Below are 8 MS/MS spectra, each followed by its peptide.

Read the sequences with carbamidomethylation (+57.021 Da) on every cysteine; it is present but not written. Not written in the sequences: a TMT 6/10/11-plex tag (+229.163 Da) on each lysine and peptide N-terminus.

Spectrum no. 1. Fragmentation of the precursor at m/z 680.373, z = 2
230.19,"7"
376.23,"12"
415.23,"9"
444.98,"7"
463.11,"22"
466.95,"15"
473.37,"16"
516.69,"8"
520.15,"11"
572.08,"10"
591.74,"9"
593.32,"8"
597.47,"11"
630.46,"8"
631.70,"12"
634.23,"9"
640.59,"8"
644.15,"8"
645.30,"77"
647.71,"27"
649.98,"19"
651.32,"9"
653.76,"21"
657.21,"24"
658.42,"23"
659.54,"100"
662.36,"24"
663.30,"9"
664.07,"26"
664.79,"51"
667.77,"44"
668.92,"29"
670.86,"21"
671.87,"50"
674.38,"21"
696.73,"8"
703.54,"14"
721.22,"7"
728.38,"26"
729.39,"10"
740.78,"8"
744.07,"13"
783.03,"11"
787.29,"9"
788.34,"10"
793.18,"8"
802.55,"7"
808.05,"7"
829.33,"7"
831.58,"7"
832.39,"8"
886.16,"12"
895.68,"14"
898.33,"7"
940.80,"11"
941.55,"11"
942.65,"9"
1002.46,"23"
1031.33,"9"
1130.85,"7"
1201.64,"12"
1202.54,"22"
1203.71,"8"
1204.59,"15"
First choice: QGIEMHLFR
ID confidence: 90%
Modifications: only the fixed ones
Share of listed intensity explained: 11%
Taxon: Homo sapiens
Peak assignments:
230.19,"7" "?"
376.23,"12" "?"
415.23,"9" "b2"
444.98,"7" "?"
463.11,"22" "?"
466.95,"15" "?"
473.37,"16" "y7++"
516.69,"8" "?"
520.15,"11" "?"
572.08,"10" "y4"
591.74,"9" "?"
593.32,"8" "b8++"
597.47,"11" "?"
630.46,"8" "?"
631.70,"12" "?"
634.23,"9" "?"
640.59,"8" "?"
644.15,"8" "?"
645.30,"77" "?"
647.71,"27" "?"
649.98,"19" "?"
651.32,"9" "?"
653.76,"21" "?"
657.21,"24" "b4"
658.42,"23" "?"
659.54,"100" "?"
662.36,"24" "?"
663.30,"9" "?"
664.07,"26" "?"
664.79,"51" "?"
667.77,"44" "?"
668.92,"29" "?"
670.86,"21" "?"
671.87,"50" "?"
674.38,"21" "?"
696.73,"8" "?"
703.54,"14" "y5"
721.22,"7" "?"
728.38,"26" "?"
729.39,"10" "?"
740.78,"8" "?"
744.07,"13" "?"
783.03,"11" "?"
787.29,"9" "?"
788.34,"10" "b5"
793.18,"8" "?"
802.55,"7" "?"
808.05,"7" "?"
829.33,"7" "?"
831.58,"7" "?"
832.39,"8" "y6"
886.16,"12" "?"
895.68,"14" "?"
898.33,"7" "?"
940.80,"11" "?"
941.55,"11" "?"
942.65,"9" "?"
1002.46,"23" "y8"
1031.33,"9" "?"
1130.85,"7" "?"
1201.64,"12" "?"
1202.54,"22" "?"
1203.71,"8" "?"
1204.59,"15" "?"

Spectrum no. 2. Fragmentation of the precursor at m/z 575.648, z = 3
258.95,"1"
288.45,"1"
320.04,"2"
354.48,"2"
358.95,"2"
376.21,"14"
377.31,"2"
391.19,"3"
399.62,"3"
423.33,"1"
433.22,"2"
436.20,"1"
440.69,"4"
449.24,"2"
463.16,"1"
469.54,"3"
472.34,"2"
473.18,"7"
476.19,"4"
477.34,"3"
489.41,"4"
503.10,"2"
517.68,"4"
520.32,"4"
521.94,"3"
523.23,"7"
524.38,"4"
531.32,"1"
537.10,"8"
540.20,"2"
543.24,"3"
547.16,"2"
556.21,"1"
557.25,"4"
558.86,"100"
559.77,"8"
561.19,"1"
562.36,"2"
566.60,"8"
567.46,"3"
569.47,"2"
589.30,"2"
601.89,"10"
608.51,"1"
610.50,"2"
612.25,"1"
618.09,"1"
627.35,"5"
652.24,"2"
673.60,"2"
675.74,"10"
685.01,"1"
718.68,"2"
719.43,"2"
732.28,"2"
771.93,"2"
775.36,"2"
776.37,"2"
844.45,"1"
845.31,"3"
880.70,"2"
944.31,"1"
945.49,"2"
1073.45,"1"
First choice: QNEMIVEEFK
ID confidence: 99%
Modifications: only the fixed ones
Share of listed intensity explained: 19%
Taxon: Homo sapiens
Peak assignments:
258.95,"1" "?"
288.45,"1" "?"
320.04,"2" "?"
354.48,"2" "?"
358.95,"2" "?"
376.21,"14" "y1"
377.31,"2" "y1 iso1"
391.19,"3" "y4++"
399.62,"3" "?"
423.33,"1" "?"
433.22,"2" "?"
436.20,"1" "?"
440.69,"4" "y5++"
449.24,"2" "?"
463.16,"1" "?"
469.54,"3" "?"
472.34,"2" "?"
473.18,"7" "?"
476.19,"4" "?"
477.34,"3" "?"
489.41,"4" "?"
503.10,"2" "?"
517.68,"4" "?"
520.32,"4" "?"
521.94,"3" "?"
523.23,"7" "y2"
524.38,"4" "?"
531.32,"1" "?"
537.10,"8" "b7++"
540.20,"2" "?"
543.24,"3" "?"
547.16,"2" "?"
556.21,"1" "?"
557.25,"4" "?"
558.86,"100" "?"
559.77,"8" "?"
561.19,"1" "?"
562.36,"2" "?"
566.60,"8" "?"
567.46,"3" "?"
569.47,"2" "?"
589.30,"2" "?"
601.89,"10" "b8++"
608.51,"1" "?"
610.50,"2" "?"
612.25,"1" "?"
618.09,"1" "?"
627.35,"5" "y8++"
652.24,"2" "y3"
673.60,"2" "?"
675.74,"10" "?"
685.01,"1" "?"
718.68,"2" "?"
719.43,"2" "?"
732.28,"2" "?"
771.93,"2" "?"
775.36,"2" "?"
776.37,"2" "?"
844.45,"1" "?"
845.31,"3" "b5"
880.70,"2" "?"
944.31,"1" "?"
945.49,"2" "?"
1073.45,"1" "?"

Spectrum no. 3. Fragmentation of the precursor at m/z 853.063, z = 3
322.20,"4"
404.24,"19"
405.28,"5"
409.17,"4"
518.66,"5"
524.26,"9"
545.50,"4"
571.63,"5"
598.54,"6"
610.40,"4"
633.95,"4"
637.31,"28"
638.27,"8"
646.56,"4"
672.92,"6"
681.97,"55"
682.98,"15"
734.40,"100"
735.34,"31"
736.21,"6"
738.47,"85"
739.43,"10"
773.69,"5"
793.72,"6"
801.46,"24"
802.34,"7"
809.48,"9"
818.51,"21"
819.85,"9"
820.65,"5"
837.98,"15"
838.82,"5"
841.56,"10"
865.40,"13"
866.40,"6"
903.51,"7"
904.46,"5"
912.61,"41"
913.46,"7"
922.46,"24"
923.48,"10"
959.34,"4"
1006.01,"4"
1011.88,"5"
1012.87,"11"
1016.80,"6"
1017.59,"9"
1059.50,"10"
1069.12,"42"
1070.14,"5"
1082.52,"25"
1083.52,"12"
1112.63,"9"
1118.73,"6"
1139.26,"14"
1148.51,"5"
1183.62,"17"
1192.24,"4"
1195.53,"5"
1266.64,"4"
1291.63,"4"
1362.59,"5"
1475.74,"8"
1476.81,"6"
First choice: NNSYTSYTMAICGMPLDSFR
ID confidence: 99%
Modifications: only the fixed ones
Share of listed intensity explained: 68%
Taxon: Homo sapiens
Peak assignments:
322.20,"4" "y2"
404.24,"19" "?"
405.28,"5" "?"
409.17,"4" "y3"
518.66,"5" "?"
524.26,"9" "y4"
545.50,"4" "?"
571.63,"5" "?"
598.54,"6" "y10++"
610.40,"4" "?"
633.95,"4" "y11++"
637.31,"28" "y5"
638.27,"8" "y5 iso1"
646.56,"4" "?"
672.92,"6" "b10-H2O++"
681.97,"55" "b10++"
682.98,"15" "?"
734.40,"100" "y6"
735.34,"31" "y6 iso1"
736.21,"6" "?"
738.47,"85" "b11++"
739.43,"10" "?"
773.69,"5" "?"
793.72,"6" "?"
801.46,"24" "?"
802.34,"7" "?"
809.48,"9" "b5 or b12-H2O++"
818.51,"21" "b12++"
819.85,"9" "?"
820.65,"5" "?"
837.98,"15" "b13-H2O++"
838.82,"5" "?"
841.56,"10" "?"
865.40,"13" "y7"
866.40,"6" "y7 iso1"
903.51,"7" "b14-H2O++"
904.46,"5" "?"
912.61,"41" "b14++"
913.46,"7" "?"
922.46,"24" "y8"
923.48,"10" "y8 iso1"
959.34,"4" "?"
1006.01,"4" "?"
1011.88,"5" "?"
1012.87,"11" "?"
1016.80,"6" "?"
1017.59,"9" "b16++"
1059.50,"10" "b7"
1069.12,"42" "?"
1070.14,"5" "?"
1082.52,"25" "y9"
1083.52,"12" "y9 iso1"
1112.63,"9" "?"
1118.73,"6" "b18++"
1139.26,"14" "?"
1148.51,"5" "?"
1183.62,"17" "?"
1192.24,"4" "b19++"
1195.53,"5" "y10"
1266.64,"4" "y11"
1291.63,"4" "b9"
1362.59,"5" "b10"
1475.74,"8" "b11"
1476.81,"6" "b11 iso1"

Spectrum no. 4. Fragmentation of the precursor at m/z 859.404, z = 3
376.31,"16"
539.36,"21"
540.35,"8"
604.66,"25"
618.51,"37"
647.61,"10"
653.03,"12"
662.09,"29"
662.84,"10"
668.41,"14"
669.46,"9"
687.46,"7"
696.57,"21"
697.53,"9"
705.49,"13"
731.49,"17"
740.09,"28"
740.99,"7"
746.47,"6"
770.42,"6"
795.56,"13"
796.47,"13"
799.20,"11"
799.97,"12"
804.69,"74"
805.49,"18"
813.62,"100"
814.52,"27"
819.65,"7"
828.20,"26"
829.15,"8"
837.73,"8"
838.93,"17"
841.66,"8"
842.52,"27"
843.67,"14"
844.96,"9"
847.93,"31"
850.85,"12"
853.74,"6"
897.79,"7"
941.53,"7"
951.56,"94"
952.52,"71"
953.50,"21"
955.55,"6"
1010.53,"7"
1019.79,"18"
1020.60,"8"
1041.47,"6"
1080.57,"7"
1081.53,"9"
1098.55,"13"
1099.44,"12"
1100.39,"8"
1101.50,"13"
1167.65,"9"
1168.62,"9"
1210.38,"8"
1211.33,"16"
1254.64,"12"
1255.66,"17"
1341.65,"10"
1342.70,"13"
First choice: SESSYSGGGGHSSSEPWEYK
ID confidence: 99%
Modifications: only the fixed ones
Share of listed intensity explained: 55%
Taxon: Homo sapiens
Peak assignments:
376.31,"16" "y1"
539.36,"21" "y2"
540.35,"8" "y2 iso1"
604.66,"25" "?"
618.51,"37" "b11++"
647.61,"10" "?"
653.03,"12" "b12-H2O++ or y16+++"
662.09,"29" "b12++"
662.84,"10" "?"
668.41,"14" "y3"
669.46,"9" "?"
687.46,"7" "?"
696.57,"21" "b13-H2O++"
697.53,"9" "?"
705.49,"13" "b13++"
731.49,"17" "?"
740.09,"28" "y10++ or b14-H2O++"
740.99,"7" "?"
746.47,"6" "?"
770.42,"6" "?"
795.56,"13" "?"
796.47,"13" "?"
799.20,"11" "?"
799.97,"12" "?"
804.69,"74" "b15-H2O++"
805.49,"18" "?"
813.62,"100" "b15++"
814.52,"27" "?"
819.65,"7" "?"
828.20,"26" "?"
829.15,"8" "?"
837.73,"8" "?"
838.93,"17" "?"
841.66,"8" "?"
842.52,"27" "?"
843.67,"14" "?"
844.96,"9" "y14-H2O++"
847.93,"31" "?"
850.85,"12" "?"
853.74,"6" "?"
897.79,"7" "y15++"
941.53,"7" "?"
951.56,"94" "y5"
952.52,"71" "y5 iso1"
953.50,"21" "?"
955.55,"6" "?"
1010.53,"7" "b18-H2O++"
1019.79,"18" "b18++"
1020.60,"8" "?"
1041.47,"6" "b9"
1080.57,"7" "y6"
1081.53,"9" "?"
1098.55,"13" "b10"
1099.44,"12" "?"
1100.39,"8" "?"
1101.50,"13" "?"
1167.65,"9" "y7"
1168.62,"9" "?"
1210.38,"8" "?"
1211.33,"16" "?"
1254.64,"12" "y8"
1255.66,"17" "?"
1341.65,"10" "y9"
1342.70,"13" "?"

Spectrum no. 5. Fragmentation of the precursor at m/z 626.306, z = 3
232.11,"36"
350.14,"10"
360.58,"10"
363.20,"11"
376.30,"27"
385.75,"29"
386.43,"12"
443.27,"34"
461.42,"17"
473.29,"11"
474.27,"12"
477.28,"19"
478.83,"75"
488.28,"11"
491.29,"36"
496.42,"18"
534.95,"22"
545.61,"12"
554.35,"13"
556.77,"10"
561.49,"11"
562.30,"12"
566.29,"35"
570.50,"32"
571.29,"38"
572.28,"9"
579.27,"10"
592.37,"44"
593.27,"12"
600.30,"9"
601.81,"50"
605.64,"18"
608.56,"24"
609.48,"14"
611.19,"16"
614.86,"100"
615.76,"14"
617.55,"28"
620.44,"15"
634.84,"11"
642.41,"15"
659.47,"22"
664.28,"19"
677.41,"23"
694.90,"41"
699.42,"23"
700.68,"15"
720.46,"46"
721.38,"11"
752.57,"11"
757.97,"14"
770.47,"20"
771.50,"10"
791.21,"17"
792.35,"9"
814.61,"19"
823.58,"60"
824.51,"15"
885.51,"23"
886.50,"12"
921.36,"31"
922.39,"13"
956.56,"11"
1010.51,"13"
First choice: LLDAGADANAQDNM(ox)GR
ID confidence: 99%
Modifications: oxidation on M14
Share of listed intensity explained: 32%
Taxon: Homo sapiens
Peak assignments:
232.11,"36" "y2"
350.14,"10" "?"
360.58,"10" "?"
363.20,"11" "?"
376.30,"27" "?"
385.75,"29" "?"
386.43,"12" "?"
443.27,"34" "b7++"
461.42,"17" "y8++"
473.29,"11" "?"
474.27,"12" "?"
477.28,"19" "?"
478.83,"75" "b8++"
488.28,"11" "?"
491.29,"36" "?"
496.42,"18" "?"
534.95,"22" "?"
545.61,"12" "?"
554.35,"13" "y10++"
556.77,"10" "?"
561.49,"11" "?"
562.30,"12" "b10-H2O++"
566.29,"35" "?"
570.50,"32" "?"
571.29,"38" "b10++ or b3"
572.28,"9" "?"
579.27,"10" "?"
592.37,"44" "?"
593.27,"12" "?"
600.30,"9" "?"
601.81,"50" "?"
605.64,"18" "?"
608.56,"24" "?"
609.48,"14" "?"
611.19,"16" "?"
614.86,"100" "?"
615.76,"14" "?"
617.55,"28" "?"
620.44,"15" "parent-H2O+++"
634.84,"11" "?"
642.41,"15" "b4"
659.47,"22" "?"
664.28,"19" "?"
677.41,"23" "?"
694.90,"41" "?"
699.42,"23" "b5"
700.68,"15" "?"
720.46,"46" "?"
721.38,"11" "?"
752.57,"11" "?"
757.97,"14" "?"
770.47,"20" "b6"
771.50,"10" "b6 iso1"
791.21,"17" "?"
792.35,"9" "?"
814.61,"19" "?"
823.58,"60" "b14++"
824.51,"15" "?"
885.51,"23" "b7"
886.50,"12" "b7 iso1"
921.36,"31" "y8"
922.39,"13" "y8 iso1"
956.56,"11" "b8"
1010.51,"13" "?"

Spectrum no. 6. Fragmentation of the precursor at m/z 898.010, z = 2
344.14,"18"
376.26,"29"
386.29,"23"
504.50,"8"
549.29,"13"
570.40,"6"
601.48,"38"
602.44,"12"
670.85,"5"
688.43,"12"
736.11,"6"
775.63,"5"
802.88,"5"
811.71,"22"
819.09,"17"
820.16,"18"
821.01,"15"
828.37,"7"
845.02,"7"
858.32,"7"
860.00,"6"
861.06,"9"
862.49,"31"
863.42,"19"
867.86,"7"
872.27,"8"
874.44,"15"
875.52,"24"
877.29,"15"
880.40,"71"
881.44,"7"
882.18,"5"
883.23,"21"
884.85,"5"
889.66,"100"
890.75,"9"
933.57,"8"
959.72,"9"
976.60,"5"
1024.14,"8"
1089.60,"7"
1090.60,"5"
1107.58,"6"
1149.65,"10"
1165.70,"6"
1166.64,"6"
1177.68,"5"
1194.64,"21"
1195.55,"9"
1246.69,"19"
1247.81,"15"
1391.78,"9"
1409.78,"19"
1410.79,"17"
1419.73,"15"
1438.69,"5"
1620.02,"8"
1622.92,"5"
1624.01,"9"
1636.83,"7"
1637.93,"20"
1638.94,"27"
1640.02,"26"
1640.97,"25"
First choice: RYPSSISSSPQK
ID confidence: 99%
Modifications: only the fixed ones
Share of listed intensity explained: 37%
Taxon: Homo sapiens
Peak assignments:
344.14,"18" "?"
376.26,"29" "y1"
386.29,"23" "b1"
504.50,"8" "y2"
549.29,"13" "b2"
570.40,"6" "?"
601.48,"38" "y3"
602.44,"12" "y3 iso1"
670.85,"5" "?"
688.43,"12" "y4"
736.11,"6" "?"
775.63,"5" "y5"
802.88,"5" "?"
811.71,"22" "?"
819.09,"17" "?"
820.16,"18" "?"
821.01,"15" "?"
828.37,"7" "?"
845.02,"7" "?"
858.32,"7" "?"
860.00,"6" "?"
861.06,"9" "?"
862.49,"31" "y6"
863.42,"19" "y6 iso1"
867.86,"7" "?"
872.27,"8" "?"
874.44,"15" "?"
875.52,"24" "?"
877.29,"15" "?"
880.40,"71" "?"
881.44,"7" "?"
882.18,"5" "?"
883.23,"21" "?"
884.85,"5" "?"
889.66,"100" "?"
890.75,"9" "?"
933.57,"8" "b6"
959.72,"9" "?"
976.60,"5" "?"
1024.14,"8" "?"
1089.60,"7" "b8-H2O"
1090.60,"5" "?"
1107.58,"6" "b8"
1149.65,"10" "y9"
1165.70,"6" "?"
1166.64,"6" "a9"
1177.68,"5" "b9-NH3"
1194.64,"21" "b9"
1195.55,"9" "b9 iso1"
1246.69,"19" "y10"
1247.81,"15" "y10 iso1"
1391.78,"9" "y11-H2O or a11"
1409.78,"19" "y11"
1410.79,"17" "y11 iso1"
1419.73,"15" "b11"
1438.69,"5" "?"
1620.02,"8" "?"
1622.92,"5" "?"
1624.01,"9" "?"
1636.83,"7" "?"
1637.93,"20" "?"
1638.94,"27" "?"
1640.02,"26" "?"
1640.97,"25" "?"

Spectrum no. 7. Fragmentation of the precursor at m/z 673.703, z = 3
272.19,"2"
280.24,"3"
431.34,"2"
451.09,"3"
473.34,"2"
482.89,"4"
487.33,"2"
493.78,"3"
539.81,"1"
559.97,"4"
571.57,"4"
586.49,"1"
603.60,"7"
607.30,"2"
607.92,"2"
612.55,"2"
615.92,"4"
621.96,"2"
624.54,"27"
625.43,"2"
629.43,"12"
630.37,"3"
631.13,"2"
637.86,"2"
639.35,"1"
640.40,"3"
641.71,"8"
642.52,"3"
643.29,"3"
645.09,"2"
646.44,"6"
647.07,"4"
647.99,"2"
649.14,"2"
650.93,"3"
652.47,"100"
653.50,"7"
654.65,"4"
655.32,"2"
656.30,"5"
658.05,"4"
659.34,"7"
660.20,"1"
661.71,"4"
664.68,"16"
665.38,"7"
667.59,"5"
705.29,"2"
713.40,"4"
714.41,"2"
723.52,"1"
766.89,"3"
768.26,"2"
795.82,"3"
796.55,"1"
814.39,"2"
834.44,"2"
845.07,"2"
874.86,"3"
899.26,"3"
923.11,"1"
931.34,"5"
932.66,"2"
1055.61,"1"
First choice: KM(ox)TEIQTPENTPR
ID confidence: 90%
Modifications: oxidation on M2
Share of listed intensity explained: 6%
Taxon: Homo sapiens
Peak assignments:
272.19,"2" "?"
280.24,"3" "?"
431.34,"2" "?"
451.09,"3" "?"
473.34,"2" "?"
482.89,"4" "?"
487.33,"2" "?"
493.78,"3" "?"
539.81,"1" "?"
559.97,"4" "?"
571.57,"4" "?"
586.49,"1" "?"
603.60,"7" "b6++"
607.30,"2" "?"
607.92,"2" "?"
612.55,"2" "?"
615.92,"4" "?"
621.96,"2" "?"
624.54,"27" "?"
625.43,"2" "?"
629.43,"12" "?"
630.37,"3" "?"
631.13,"2" "?"
637.86,"2" "?"
639.35,"1" "?"
640.40,"3" "?"
641.71,"8" "?"
642.52,"3" "?"
643.29,"3" "y11++"
645.09,"2" "?"
646.44,"6" "?"
647.07,"4" "?"
647.99,"2" "?"
649.14,"2" "?"
650.93,"3" "?"
652.47,"100" "?"
653.50,"7" "?"
654.65,"4" "?"
655.32,"2" "?"
656.30,"5" "?"
658.05,"4" "?"
659.34,"7" "?"
660.20,"1" "?"
661.71,"4" "?"
664.68,"16" "?"
665.38,"7" "?"
667.59,"5" "?"
705.29,"2" "?"
713.40,"4" "y6"
714.41,"2" "y6 iso1"
723.52,"1" "?"
766.89,"3" "b9++"
768.26,"2" "?"
795.82,"3" "?"
796.55,"1" "?"
814.39,"2" "y7"
834.44,"2" "?"
845.07,"2" "?"
874.86,"3" "?"
899.26,"3" "?"
923.11,"1" "?"
931.34,"5" "?"
932.66,"2" "?"
1055.61,"1" "?"

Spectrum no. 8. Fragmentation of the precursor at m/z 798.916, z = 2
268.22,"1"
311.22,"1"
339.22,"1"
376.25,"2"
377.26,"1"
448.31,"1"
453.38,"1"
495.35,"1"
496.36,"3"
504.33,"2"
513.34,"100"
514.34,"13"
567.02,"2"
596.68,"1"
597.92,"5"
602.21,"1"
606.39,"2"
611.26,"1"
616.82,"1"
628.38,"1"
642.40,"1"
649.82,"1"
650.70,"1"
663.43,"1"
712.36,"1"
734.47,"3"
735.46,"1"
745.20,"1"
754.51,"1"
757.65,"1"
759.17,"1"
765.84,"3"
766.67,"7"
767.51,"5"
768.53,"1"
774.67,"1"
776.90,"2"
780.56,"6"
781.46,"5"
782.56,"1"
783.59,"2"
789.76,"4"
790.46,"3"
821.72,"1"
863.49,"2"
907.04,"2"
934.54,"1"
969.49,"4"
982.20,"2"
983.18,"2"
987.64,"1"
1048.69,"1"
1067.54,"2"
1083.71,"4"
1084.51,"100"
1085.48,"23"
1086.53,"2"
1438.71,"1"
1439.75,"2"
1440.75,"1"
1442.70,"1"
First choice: SMSQAETEGAK
ID confidence: 90%
Modifications: only the fixed ones
Share of listed intensity explained: 2%
Taxon: Homo sapiens
Peak assignments:
268.22,"1" "?"
311.22,"1" "?"
339.22,"1" "?"
376.25,"2" "?"
377.26,"1" "?"
448.31,"1" "?"
453.38,"1" "?"
495.35,"1" "?"
496.36,"3" "?"
504.33,"2" "y3"
513.34,"100" "?"
514.34,"13" "?"
567.02,"2" "?"
596.68,"1" "?"
597.92,"5" "?"
602.21,"1" "?"
606.39,"2" "?"
611.26,"1" "?"
616.82,"1" "?"
628.38,"1" "?"
642.40,"1" "?"
649.82,"1" "?"
650.70,"1" "?"
663.43,"1" "?"
712.36,"1" "?"
734.47,"3" "?"
735.46,"1" "?"
745.20,"1" "?"
754.51,"1" "?"
757.65,"1" "?"
759.17,"1" "?"
765.84,"3" "?"
766.67,"7" "?"
767.51,"5" "?"
768.53,"1" "?"
774.67,"1" "?"
776.90,"2" "?"
780.56,"6" "?"
781.46,"5" "?"
782.56,"1" "?"
783.59,"2" "?"
789.76,"4" "parent-H2O++"
790.46,"3" "?"
821.72,"1" "?"
863.49,"2" "?"
907.04,"2" "?"
934.54,"1" "?"
969.49,"4" "?"
982.20,"2" "?"
983.18,"2" "?"
987.64,"1" "?"
1048.69,"1" "?"
1067.54,"2" "?"
1083.71,"4" "?"
1084.51,"100" "?"
1085.48,"23" "?"
1086.53,"2" "?"
1438.71,"1" "?"
1439.75,"2" "?"
1440.75,"1" "?"
1442.70,"1" "?"

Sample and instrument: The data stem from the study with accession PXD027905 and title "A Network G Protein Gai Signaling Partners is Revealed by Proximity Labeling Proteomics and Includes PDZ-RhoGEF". The sample is from Homo sapiens. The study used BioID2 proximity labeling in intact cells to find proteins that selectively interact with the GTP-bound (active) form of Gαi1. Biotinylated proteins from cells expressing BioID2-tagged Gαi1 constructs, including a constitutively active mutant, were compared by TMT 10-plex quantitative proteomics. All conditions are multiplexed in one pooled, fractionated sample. Proteolysis: trypsin. These are CID spectra acquired on Orbitrap Fusion. Fragment m/z values are accurate only to about 0.5.